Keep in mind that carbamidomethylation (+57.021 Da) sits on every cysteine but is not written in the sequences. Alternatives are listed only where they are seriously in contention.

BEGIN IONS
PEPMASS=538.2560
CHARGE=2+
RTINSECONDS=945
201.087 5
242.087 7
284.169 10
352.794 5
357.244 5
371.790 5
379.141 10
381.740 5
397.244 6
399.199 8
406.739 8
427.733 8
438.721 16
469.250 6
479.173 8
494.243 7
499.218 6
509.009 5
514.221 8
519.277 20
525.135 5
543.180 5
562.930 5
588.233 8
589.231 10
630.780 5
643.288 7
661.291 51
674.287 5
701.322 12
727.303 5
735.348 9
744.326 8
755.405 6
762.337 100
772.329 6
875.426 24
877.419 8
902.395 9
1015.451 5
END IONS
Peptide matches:
- AEITFDDHK - 99%
Elemental formula: C47H70N12O17; Calculated mass: 1074.4982 Da; Precursor error: -0.7 ppm; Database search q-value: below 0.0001; Neutral mass: 1074.497 Da; Order taken from the database: A1-E2, H8-K9
Identified fragments: y2 284.169; y3 399.199; y4 514.221; y5 661.291; y6 762.337; y7 875.426; b2 201.087; y5-H2O 643.288; y6-H2O 744.326; int TFDD 479.173

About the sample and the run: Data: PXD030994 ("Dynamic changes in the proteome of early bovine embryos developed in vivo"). The sample material stems from Bos taurus. The protease used was trypsin. Data acquired on timsTOF Pro.